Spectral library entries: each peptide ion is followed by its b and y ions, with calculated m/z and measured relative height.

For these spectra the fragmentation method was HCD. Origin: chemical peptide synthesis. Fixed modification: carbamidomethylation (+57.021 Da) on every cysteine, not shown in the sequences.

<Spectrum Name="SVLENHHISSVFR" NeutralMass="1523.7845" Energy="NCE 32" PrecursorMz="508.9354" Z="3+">
<x>669.849 595.320 187.108 845.463 708.404 613.307 491.764 548.786 423.235 508.288 175.119 322.187 982.522 719.383 300.192 817.395 421.256 1096.565 409.201 680.336 1017.511 429.234 465.743 1225.607 354.706 675.844 543.277 552.775 211.132</x>
<ab>100 41 34 31 30 23 21 20 13 9 9 3 3 3 2 2 2 2 1 1 1 1 1 1 1 1 1 1 1</ab>
<assignment>"y11^2+" "y5" "b2" "y7" "y6" "y10^2+" "y8^2+" "y9^2+" "y7^2+" "y4" "y1" "y2" "y8" "y12^2+" "b3" "b7" "y3" "y9" "b7^2+" "b6" "b9" "b4" "b8^2+" "y10" "y6^2+" "b12^2+" "b5" "b10^2+" "y3^2+"</assignment>
</Spectrum>

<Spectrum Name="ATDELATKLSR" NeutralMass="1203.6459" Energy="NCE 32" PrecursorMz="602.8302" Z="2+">
<x>675.415 604.378 788.499 1032.568 567.312 516.788 417.162 917.541 503.330 288.119 375.235 173.092 459.274 394.753 175.119 262.151 530.246 338.211 601.283 1133.616 943.509 302.692 1030.542 702.330</x>
<ab>100 52 48 42 26 26 25 21 16 15 14 13 12 11 9 8 7 4 3 2 2 2 1 1</ab>
<assignment>"y6" "y5" "y7" "y9" "y10^2+" "y9^2+" "b4" "y8" "y4" "b3" "y3" "b2" "y8^2+" "y7^2+" "y1" "y2" "b5" "y6^2+" "b6" "y10" "b9" "y5^2+" "b10" "b7"</assignment>
</Spectrum>

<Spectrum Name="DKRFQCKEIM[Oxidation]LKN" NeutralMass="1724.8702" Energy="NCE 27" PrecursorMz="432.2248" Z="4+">
<x>133.061 546.766 494.923 733.368 531.946 374.240 521.275 489.248 676.826 482.245 526.267 402.541 261.156 364.847 537.622 603.308 451.553 244.129 317.683 418.198 634.359 741.881 400.230 274.153 338.182</x>
<ab>100 62 61 42 42 41 39 35 34 34 30 26 25 23 22 21 15 10 9 7 6 5 5 3 3</ab>
<assignment>"y1" "b8^2+" "y11^3+" "b11^2+" "b12^3+" "y3" "y4" "b11^3+" "b10^2+" "b7^2+" "y8^2+" "b9^3+" "y2" "b8^3+" "y12^3+" "b9^2+" "b10^3+" "b2" "y5^2+" "b6^2+" "y5" "y11^2+" "b3" "b4^2+" "b5^2+"</assignment>
</Spectrum>

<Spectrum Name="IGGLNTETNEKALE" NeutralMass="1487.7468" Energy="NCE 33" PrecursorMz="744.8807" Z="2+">
<x>228.134 171.113 261.145 148.060 460.277 804.410 1148.543 341.218 1034.500 933.452 1228.617 703.362 556.309 455.261 589.319 786.399 614.812 1375.670 1029.485 332.182 685.352 1318.649 1157.580 900.442 1261.627 579.293 1341.701 574.775 671.354 517.754 631.317</x>
<ab>100 28 25 23 20 12 12 10 9 8 7 7 7 6 6 6 5 5 3 3 3 2 1 1 1 1 1 1 1 1 1</ab>
<assignment>"b3" "b2" "y2" "y1" "y4" "y7" "y10" "b4" "y9" "y8" "b12" "y6" "b6" "b5" "y5" "b8" "b12^2+" "y13" "b10" "y3" "b7" "y12" "b11" "b9" "y11" "b11^2+" "b13" "y10^2+" "b13^2+" "y9^2+" "y11^2+"</assignment>
</Spectrum>

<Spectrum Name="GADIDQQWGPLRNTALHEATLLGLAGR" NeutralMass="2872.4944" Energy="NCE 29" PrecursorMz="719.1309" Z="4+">
<x>839.782 244.093 473.283 915.819 654.041 129.066 801.440 877.477 716.068 586.367 569.322 758.754 871.536 1000.579 800.499 357.177 635.034 699.451 472.204 1137.627 1137.637 980.558 303.178 416.262 175.119 1073.598 881.461 232.140 600.262 661.383 625.864 728.321 952.047 1088.032 937.469 726.355 768.928 625.315 293.687</x>
<ab>100 62 33 32 26 26 25 24 23 20 17 16 15 15 12 11 8 8 7 7 7 6 6 5 4 4 3 3 3 3 2 2 2 2 2 1 1 1 1</ab>
<assignment>"y23^3+" "b3" "y5" "y25^3+" "y19^3+" "b2" "y22^3+" "y24^3+" "y20^3+" "y6" "y11^2+" "y21^3+" "y9" "y10" "y8" "b4" "y18^3+" "y7" "b5" "y21^2+" "y11" "y19^2+" "y3" "y4" "y1" "y20^2+" "b25^3+" "y2" "b6" "y13^2+" "y12^2+" "b7" "y18^2+" "b20^2+" "b17^2+" "b13^2+" "y15^2+" "b17^3+" "y6^2+"</assignment>
</Spectrum>

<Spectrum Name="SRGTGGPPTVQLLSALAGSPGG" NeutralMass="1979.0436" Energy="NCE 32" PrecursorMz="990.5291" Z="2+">
<x>230.114 576.312 910.474 317.146 632.854 519.770 1264.701 1038.533 516.253 711.889 1151.617 1535.854 811.406 1422.770 676.370 1663.913 768.431 1606.891 402.210 832.460 459.231</x>
<ab>100 17 13 13 13 12 11 9 9 9 9 7 5 4 4 3 3 3 3 3 2</ab>
<assignment>"y3" "b12^2+" "b10" "y4" "b13^2+" "b11^2+" "b13" "b11" "b6" "b15^2+" "b12" "b16" "b9" "b15" "b14^2+" "b18" "b16^2+" "b17" "b4" "b18^2+" "b5"</assignment>
</Spectrum>

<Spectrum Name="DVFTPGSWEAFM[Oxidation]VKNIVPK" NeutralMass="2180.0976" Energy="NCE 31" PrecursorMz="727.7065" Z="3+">
<x>244.166 859.950 215.103 362.171 910.474 463.219 147.113 811.424 984.008 343.234 739.397 698.456 1291.708 782.913 1162.665 1091.628</x>
<ab>100 80 44 22 17 16 13 10 10 4 4 3 3 3 3 3</ab>
<assignment>"y2" "y15^2+" "b2" "b3" "y16^2+" "b4" "y1" "y14^2+" "y17^2+" "y3" "y12^2+" "y6" "y11" "y13^2+" "y10" "y9"</assignment>
</Spectrum>

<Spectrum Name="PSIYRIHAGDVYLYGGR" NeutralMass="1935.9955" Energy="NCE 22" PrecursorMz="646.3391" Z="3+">
<x>555.788 605.322 728.373 920.479 876.963 686.854 820.421 469.764 434.245 452.225 743.396 565.309 185.092 498.275 827.441 1070.526 617.341 289.162 175.119</x>
<ab>100 94 71 68 64 59 50 49 46 45 42 40 24 24 21 21 18 16 15</ab>
<assignment>"b10^2+" "b11^2+" "y6" "y16^2+" "y15^2+" "b12^2+" "y14^2+" "b8^2+" "b7^2+" "y4" "b13^2+" "y5" "b2" "b9^2+" "y7" "y10" "b5" "y3" "y1"</assignment>
</Spectrum>

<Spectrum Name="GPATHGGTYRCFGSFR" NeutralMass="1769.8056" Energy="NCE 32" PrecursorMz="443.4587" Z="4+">
<x>654.301 482.223 539.584 722.831 515.905 625.790 155.081 175.119 466.241 546.756 226.119 571.935 597.280 773.354 613.309 232.616 322.187 409.219 261.127 808.873 465.224</x>
<ab>100 97 43 20 19 18 16 12 10 10 6 6 6 6 5 4 4 3 3 2 2</ab>
<assignment>"y11^2+" "y12^3+" "y14^3+" "y12^2+" "y13^3+" "y10^2+" "b2" "y1" "y4" "y8^2+" "b3" "y15^3+" "y9^2+" "y13^2+" "y5" "b5^2+" "y2" "y3" "b6^2+" "y14^2+" "y7^2+"</assignment>
</Spectrum>

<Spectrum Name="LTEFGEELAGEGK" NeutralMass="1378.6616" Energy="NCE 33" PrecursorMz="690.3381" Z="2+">
<x>889.426 1036.495 390.198 461.235 215.139 204.134 574.320 1165.537 703.362 147.113 832.405 344.182 1266.585 333.177 548.271 518.751 633.796 491.250</x>
<ab>100 80 73 70 62 46 43 41 39 24 23 19 14 10 7 7 3 3</ab>
<assignment>"y9" "y10" "y4" "y5" "b2" "y2" "y6" "y11" "y7" "y1" "y8" "b3" "y12" "y3" "b5" "y10^2+" "y12^2+" "b4"</assignment>
</Spectrum>

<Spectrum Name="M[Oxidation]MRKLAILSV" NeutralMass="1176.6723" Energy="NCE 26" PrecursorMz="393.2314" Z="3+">
<x>430.746 118.086 205.118 487.288 530.804 860.484 374.204 747.400 676.363 279.083 563.279 338.685 435.184</x>
<ab>100 90 76 52 25 16 13 12 6 4 4 3 2</ab>
<assignment>"b7^2+" "y1" "y2" "b8^2+" "b9^2+" "b7" "b6^2+" "b6" "b5" "b2" "b4" "b5^2+" "b3"</assignment>
</Spectrum>